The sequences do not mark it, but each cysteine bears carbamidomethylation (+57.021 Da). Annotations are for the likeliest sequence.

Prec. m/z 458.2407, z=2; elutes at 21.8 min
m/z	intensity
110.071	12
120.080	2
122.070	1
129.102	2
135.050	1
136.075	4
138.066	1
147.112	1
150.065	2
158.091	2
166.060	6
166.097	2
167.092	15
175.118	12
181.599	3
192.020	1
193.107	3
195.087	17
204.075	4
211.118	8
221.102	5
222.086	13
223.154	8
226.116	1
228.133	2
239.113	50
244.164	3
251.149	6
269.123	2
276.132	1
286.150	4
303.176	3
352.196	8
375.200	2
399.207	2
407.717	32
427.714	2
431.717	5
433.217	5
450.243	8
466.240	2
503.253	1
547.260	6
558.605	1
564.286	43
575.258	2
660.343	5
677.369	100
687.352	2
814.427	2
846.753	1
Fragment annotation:
ion	m/z
y1	175.12
y2	303.18
y3	450.24
y4	564.29
y5	677.37
y6	814.43
y6++	407.72
b2	239.11
b3	352.20
b4	466.24
y1-NH3	158.09
y2-NH3	286.15
y3-NH3	433.22
y4-NH3	547.26
y5-NH3	660.34
y6-NH3++	399.21
b2-H2O	221.10
a2	211.12
internal-HL-CO	223.15
internal-LN	228.13
internal-HL	251.15
internal-FQ	276.13
internal-LNF	375.20
immonium H	110.07
immonium F	120.08
Matches:
#1 THLNFQR - uncertain
#2 THINFQR - uncertain

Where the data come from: For digestion, trypsin was used. Setup: Orbitrap Fusion Lumos, HCD.